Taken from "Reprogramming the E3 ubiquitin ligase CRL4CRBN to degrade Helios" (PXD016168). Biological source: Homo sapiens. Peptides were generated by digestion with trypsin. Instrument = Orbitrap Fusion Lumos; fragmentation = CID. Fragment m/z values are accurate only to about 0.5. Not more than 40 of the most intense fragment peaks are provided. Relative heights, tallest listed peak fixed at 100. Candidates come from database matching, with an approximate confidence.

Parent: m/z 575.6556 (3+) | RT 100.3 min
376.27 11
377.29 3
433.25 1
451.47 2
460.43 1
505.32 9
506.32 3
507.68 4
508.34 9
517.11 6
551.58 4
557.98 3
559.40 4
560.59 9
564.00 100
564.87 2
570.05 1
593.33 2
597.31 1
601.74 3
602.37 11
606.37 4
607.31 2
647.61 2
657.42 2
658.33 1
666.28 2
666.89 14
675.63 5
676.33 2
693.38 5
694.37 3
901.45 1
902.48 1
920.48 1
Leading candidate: [TMT6plex]-QTMLESLSTEK[TMT6plex] (90%)
Chemical formula: C68[13C]8H131N15[15N]2O25S; Theoretical neutral mass: 1723.9432 Da; Precursor error: +1.0 ppm; Explained intensity: 21%; Backbone bonds with an ion: 4 of 10; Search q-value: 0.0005; Measured neutral mass: 1723.945 Da; Stretches of unproven order: Q1-L7
Assignments:
y(1)	376.27
y(1) isotope	377.29
y(2)	505.32
y(2) isotope	506.32
y(8)-H2O++	559.40
b(8)++	560.59
y(3)	606.37
y(3) isotope	607.31
y(4)	693.38